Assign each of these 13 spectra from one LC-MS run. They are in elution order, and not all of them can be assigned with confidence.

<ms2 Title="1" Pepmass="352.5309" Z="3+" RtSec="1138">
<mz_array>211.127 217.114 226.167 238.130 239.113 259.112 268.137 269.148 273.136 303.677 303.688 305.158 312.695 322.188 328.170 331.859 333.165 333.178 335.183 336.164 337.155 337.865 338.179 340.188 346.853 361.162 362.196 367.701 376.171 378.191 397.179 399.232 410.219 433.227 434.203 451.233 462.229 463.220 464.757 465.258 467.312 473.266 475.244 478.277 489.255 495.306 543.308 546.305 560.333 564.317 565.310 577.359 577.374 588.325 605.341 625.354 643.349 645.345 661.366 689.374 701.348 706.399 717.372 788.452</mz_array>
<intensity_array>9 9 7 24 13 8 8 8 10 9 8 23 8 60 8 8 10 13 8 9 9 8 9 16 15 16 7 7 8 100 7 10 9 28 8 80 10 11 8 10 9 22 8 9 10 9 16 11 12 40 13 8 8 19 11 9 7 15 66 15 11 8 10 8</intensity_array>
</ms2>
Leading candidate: no reliable match
Precursor neutral mass: 1054.571 Da

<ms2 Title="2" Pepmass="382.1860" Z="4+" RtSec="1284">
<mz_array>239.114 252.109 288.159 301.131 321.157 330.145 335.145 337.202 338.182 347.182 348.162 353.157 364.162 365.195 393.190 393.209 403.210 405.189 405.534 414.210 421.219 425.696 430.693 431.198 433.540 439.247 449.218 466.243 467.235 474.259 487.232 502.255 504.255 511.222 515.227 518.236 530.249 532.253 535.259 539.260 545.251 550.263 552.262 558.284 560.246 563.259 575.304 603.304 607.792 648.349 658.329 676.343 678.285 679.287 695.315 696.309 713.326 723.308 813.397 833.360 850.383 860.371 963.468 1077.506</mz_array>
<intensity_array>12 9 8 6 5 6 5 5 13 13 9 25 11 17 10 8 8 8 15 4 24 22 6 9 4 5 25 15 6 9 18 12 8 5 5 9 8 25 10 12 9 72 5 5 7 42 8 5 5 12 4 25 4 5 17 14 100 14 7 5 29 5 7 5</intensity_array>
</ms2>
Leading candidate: LHYMFSALRDC(pam)V
Confidence: 40%
Precursor neutral mass: 1524.715 Da
Interpreted peaks: 414.210: b3 | 425.696: b7^2 | 545.251: b4 | 563.259: y4 | 658.329: y5-H2O | 676.343: y5 | 696.309: b11-NH3^2 | 850.383: b7 | 963.468: b8

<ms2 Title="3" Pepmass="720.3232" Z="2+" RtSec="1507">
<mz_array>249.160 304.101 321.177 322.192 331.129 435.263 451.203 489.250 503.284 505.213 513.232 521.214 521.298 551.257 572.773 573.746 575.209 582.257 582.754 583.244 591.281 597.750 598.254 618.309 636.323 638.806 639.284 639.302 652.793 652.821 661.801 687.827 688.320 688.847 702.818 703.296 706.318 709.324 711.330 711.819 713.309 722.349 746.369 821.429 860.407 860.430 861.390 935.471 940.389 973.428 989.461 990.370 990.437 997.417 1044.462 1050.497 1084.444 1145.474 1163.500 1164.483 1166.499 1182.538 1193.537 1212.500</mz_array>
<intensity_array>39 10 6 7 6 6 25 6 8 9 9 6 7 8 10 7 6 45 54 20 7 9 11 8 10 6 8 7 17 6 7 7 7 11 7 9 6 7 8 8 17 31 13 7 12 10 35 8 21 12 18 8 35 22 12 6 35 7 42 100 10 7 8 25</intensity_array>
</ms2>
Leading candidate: unassigned
Precursor neutral mass: 1438.632 Da

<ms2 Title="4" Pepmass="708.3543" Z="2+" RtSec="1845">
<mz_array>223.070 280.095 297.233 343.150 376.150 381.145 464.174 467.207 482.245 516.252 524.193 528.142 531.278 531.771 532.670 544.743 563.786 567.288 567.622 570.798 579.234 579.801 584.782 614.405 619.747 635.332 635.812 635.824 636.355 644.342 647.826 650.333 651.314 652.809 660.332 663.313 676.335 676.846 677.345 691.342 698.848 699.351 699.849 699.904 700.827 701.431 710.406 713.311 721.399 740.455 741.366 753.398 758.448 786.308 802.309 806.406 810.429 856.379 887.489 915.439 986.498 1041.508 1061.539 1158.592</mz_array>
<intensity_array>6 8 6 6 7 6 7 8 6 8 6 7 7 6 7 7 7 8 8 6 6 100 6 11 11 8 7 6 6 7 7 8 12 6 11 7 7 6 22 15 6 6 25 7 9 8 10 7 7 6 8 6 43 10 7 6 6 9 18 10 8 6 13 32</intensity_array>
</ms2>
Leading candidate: EQPC(pam)EGSLTRPK
Confidence: 99%
PTMs: propionamide on C4 | Species: Homo sapiens | Precursor neutral mass: 1414.694 Da | Residues whose order the peaks leave open: E1-Q2, L8-K12
Interpreted peaks: 531.278: y9^2 | 570.798: y10-H2O^2 | 579.801: y10^2 | 614.405: y5 | 699.351: prec-H2O^2 | 699.849: prec-NH3^2 | 701.431: y6 | 740.455: y7-H2O | 758.448: y7 | 802.309: b7 | 887.489: y8 | 1061.539: y9 | 1158.592: y10

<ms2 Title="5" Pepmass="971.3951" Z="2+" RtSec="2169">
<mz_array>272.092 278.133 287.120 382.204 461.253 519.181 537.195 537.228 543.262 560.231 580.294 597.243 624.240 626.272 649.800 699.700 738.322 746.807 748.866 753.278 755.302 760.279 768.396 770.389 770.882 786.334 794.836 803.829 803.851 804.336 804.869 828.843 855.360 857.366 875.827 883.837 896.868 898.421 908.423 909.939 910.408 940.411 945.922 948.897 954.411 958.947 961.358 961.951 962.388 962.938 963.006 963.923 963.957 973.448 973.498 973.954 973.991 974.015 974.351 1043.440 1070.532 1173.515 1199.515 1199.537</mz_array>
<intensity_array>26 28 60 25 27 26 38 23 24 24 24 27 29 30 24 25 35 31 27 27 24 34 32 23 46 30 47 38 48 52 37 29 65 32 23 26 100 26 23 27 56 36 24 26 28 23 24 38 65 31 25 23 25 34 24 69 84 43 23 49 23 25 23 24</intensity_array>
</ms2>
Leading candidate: YGDGGSSFQSTTGHC(pam)VHM
Confidence: 90%
PTMs: propionamide on C15 | Species: Homo sapiens | Precursor neutral mass: 1940.776 Da | Residues whose order the peaks leave open: Y1-D3, S7-Q9, S10-T11, T12-H14, C15-V16
Interpreted peaks: 287.120: y2 | 519.181: b6-H2O | 537.195: b6 | 560.231: y4 | 746.807: y13^2 | 753.278: b8-H2O | 794.836: y15-H2O^2 | 803.851: y15^2 | 855.360: y7 | 896.868: b17^2 | 962.388: prec-H2O^2 | 1043.440: y9

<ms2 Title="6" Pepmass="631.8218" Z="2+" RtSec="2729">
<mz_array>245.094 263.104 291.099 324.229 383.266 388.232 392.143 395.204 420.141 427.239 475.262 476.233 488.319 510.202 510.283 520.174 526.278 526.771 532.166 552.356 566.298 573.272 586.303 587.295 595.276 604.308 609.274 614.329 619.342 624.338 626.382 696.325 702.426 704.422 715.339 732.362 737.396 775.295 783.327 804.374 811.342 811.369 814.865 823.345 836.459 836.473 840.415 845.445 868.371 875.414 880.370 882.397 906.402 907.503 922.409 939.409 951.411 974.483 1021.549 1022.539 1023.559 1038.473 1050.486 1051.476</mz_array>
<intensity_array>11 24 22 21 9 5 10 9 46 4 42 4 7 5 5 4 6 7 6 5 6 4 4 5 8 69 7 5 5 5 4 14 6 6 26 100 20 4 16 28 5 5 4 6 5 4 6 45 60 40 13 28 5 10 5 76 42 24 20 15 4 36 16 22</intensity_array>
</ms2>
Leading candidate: VLVAGDTMDS(fo)VK
Confidence: 35%
Precursor neutral mass: 1261.629 Da
Interpreted peaks: 383.266: b4 | 476.233: y4 | 573.272: y11-H2O^2 | 823.345: y7 | 880.370: y8 | 951.411: y9 | 1050.486: y10

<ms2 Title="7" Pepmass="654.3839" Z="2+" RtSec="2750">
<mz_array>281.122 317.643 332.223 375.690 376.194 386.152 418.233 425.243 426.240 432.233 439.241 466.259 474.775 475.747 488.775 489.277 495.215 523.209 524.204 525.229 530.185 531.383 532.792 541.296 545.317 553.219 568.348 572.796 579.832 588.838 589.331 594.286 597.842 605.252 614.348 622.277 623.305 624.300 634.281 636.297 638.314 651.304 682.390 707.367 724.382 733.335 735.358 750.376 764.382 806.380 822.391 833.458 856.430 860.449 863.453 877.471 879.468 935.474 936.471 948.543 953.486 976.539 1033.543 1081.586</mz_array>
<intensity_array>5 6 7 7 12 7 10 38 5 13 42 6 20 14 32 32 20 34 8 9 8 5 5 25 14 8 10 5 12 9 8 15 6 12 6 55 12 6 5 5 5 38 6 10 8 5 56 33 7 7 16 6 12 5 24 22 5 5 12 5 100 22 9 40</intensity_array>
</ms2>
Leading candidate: IIKPC(pam)NHVLSL
Confidence: 99%
PTMs: propionamide on C5 | Precursor neutral mass: 1306.753 Da | Residues whose order the peaks leave open: none
Interpreted peaks: 332.223: y3 | 386.152: PC(pam)N internal | 439.241: b7^2 | 488.775: b8^2 | 489.277: b8^2+i | 523.209: PC(pam)NH internal | 525.229: C(pam)NHV internal | 532.792: y9-NH3^2 | 541.296: y9^2 | 545.317: b9^2 | 568.348: y5 | 579.832: b10-H2O^2 | 588.838: b10^2 | 589.331: y10-NH3^2 | 597.842: y10^2 | 622.277: PC(pam)NHV internal | 682.390: y6 | 735.358: PC(pam)NHVL internal | 856.430: y7 | 860.449: b7-NH3 | 877.471: b7 | 935.474: y8-H2O | 936.471: y8-NH3 | 948.543: a8 | 953.486: y8 | 976.539: b8 | 1081.586: y9

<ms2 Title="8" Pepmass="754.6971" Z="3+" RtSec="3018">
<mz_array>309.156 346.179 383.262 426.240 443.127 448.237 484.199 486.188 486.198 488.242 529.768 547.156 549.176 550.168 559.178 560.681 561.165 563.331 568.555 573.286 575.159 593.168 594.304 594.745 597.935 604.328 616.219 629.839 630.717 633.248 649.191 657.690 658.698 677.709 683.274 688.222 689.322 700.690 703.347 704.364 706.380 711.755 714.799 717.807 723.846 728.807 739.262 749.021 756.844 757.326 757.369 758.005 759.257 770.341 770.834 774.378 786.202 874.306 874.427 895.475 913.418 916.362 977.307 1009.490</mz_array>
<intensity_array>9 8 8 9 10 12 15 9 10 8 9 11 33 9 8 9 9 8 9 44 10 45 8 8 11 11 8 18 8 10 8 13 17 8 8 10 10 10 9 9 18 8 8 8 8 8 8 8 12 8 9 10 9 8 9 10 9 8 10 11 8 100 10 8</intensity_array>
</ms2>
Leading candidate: KSDIYVC(triox)M(ox)ISYAHNVAAQGK
Confidence: 30%
Precursor neutral mass: 2261.069 Da
Interpreted peaks: 426.240: b4-H2O | 448.237: y9^2 | 529.768: y10^2 | 573.286: y11^2 | 629.839: y12^2 | 703.347: y13^2 | 706.380: b6 | 749.021: prec-NH3^3 | 770.341: y14-NH3^2 | 895.475: y9

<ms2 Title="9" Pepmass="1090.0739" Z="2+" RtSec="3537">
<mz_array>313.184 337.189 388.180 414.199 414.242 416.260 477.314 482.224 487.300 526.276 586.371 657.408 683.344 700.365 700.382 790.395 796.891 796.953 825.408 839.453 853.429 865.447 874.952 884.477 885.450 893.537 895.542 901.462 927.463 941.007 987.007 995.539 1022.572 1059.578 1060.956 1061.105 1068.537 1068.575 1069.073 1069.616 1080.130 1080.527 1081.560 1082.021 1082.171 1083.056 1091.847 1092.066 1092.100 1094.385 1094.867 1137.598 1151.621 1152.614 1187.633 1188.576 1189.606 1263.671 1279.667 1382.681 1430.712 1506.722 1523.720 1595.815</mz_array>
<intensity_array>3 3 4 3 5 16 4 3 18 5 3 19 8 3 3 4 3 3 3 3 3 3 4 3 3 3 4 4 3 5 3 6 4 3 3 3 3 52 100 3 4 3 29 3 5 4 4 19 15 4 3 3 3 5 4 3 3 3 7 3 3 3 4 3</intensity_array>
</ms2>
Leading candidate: TAQLER(cit)SLQEEHVAVAQLR
Confidence: 60%
Close rivals: TAQ(deam)LERSLQEEHVAVAQLR [25%]
Species: Homo sapiens | Precursor neutral mass: 2178.133 Da
Interpreted peaks, taking the likeliest candidate: 414.242: b4 | 416.260: y3 | 487.300: y4 | 586.371: y5 | 657.408: y6 | 683.344: b6-NH3 | 700.365: b6 | 874.952: y15-NH3^2 | 893.537: y8 | 1022.572: y9 | 1081.560: prec-NH3^2 | 1151.621: y10 | 1279.667: y11

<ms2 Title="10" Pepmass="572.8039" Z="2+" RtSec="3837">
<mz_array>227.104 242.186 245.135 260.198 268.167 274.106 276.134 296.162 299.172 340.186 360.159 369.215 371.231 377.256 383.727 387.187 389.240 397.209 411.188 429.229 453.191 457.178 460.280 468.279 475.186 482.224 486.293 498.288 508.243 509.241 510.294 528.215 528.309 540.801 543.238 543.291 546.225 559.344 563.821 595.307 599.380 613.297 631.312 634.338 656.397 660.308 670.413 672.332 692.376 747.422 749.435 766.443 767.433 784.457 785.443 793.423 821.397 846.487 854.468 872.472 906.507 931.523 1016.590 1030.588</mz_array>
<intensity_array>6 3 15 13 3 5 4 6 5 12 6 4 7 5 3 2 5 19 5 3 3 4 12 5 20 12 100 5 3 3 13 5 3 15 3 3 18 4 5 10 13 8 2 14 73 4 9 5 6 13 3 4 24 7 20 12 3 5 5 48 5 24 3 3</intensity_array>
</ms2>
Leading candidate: (fo)-MISDAIPELK
Confidence: 90%
PTMs: formylation on the N-terminus | Species: Homo sapiens | Precursor neutral mass: 1143.593 Da | Residues whose order the peaks leave open: M1-I2, L9-K10
Interpreted peaks: 227.104: PE internal | 242.186: y2-H2O | 245.135: a2 | 260.198: y2 | 274.106: SDA internal | 340.186: IPE internal | 360.159: b3 | 371.231: y3-H2O | 387.187: ISDA internal | 389.240: y3 | 397.209: DAIP internal | 457.178: b4-H2O | 468.279: y4-H2O | 475.186: b4 | 486.293: y4 | 528.215: b5-H2O | 546.225: b5 | 599.380: y5 | 670.413: y6 | 767.433: y7-H2O | 785.443: y7 | 854.468: y8-H2O | 872.472: y8

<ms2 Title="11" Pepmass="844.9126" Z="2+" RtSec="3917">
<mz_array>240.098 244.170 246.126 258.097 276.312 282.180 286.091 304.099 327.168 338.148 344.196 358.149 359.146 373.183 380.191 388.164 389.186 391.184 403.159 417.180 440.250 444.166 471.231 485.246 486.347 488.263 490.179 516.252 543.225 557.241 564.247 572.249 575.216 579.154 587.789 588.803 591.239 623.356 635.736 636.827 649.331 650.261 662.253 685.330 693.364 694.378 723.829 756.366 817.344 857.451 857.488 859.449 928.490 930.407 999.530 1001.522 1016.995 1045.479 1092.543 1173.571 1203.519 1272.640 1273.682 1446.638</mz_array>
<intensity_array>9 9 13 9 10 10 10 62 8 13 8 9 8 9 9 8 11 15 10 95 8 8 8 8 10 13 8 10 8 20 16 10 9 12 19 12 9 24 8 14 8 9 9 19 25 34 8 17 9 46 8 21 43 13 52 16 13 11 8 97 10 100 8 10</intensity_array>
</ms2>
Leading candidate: GDMIVC(pam)AAYAHELPK
Confidence: 99%
PTMs: propionamide on C6 | Species: Homo sapiens | Precursor neutral mass: 1687.811 Da | Residues whose order the peaks leave open: G1-M3, E12-L13, P14-K15
Interpreted peaks: 244.170: y2 | 286.091: b3-H2O | 304.099: b3 | 338.148: AHE internal | 380.191: HEL internal | 389.186: a4 | 417.180: b4 | 516.252: b5 | 623.356: y5 | 636.827: y11^2 | 693.364: y12^2 | 694.378: y6 | 857.451: y7 | 928.490: y8 | 999.530: y9 | 1173.571: y10 | 1203.519: b11 | 1272.640: y11

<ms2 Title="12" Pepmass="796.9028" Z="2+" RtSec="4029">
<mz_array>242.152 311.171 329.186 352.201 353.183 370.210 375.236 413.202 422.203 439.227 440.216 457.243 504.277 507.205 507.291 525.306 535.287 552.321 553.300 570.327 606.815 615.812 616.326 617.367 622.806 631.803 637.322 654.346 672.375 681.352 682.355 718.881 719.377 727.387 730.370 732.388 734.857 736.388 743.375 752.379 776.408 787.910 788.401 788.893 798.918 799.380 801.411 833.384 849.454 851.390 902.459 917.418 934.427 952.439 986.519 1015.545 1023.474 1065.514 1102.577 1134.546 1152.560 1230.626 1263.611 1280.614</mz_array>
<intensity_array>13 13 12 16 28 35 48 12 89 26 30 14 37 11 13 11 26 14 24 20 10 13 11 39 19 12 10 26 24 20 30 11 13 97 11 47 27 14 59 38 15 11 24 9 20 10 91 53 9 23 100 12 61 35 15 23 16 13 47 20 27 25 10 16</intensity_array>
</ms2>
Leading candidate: no peptide assigned
Precursor neutral mass: 1591.791 Da

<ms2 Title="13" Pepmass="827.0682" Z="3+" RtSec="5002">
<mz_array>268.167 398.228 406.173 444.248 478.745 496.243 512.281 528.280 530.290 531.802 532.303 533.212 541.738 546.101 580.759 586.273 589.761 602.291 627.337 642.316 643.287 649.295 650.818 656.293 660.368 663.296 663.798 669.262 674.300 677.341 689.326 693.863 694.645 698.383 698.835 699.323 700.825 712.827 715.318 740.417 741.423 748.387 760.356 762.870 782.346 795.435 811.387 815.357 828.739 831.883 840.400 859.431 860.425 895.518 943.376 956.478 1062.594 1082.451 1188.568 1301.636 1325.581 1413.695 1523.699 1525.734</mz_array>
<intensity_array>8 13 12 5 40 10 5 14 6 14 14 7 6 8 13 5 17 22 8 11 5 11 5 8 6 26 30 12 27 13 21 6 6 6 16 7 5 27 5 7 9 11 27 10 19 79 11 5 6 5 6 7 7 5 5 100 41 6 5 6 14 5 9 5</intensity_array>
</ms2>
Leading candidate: FIEC(pam)YIAEQNM(ox)VSIAVGC(pam)ATR at M+3
Confidence: 55%
Precursor neutral mass: 2478.183 Da (M+3 peak)
Interpreted peaks: 677.341: y6 | 748.387: y7 | 840.400: b6

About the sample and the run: Species: Homo sapiens. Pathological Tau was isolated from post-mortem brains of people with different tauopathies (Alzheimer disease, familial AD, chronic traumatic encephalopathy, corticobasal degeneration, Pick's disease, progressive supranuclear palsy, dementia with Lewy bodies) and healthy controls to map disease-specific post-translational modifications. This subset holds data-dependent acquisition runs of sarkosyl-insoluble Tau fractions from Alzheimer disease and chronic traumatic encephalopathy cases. Experimental condition: material: cerebral cortex; clinical group: chronic traumatic encephalopathy; extract: sarkosyl-insoluble fraction. Digestion was done with trypsin. MS used: timsTOF Pro.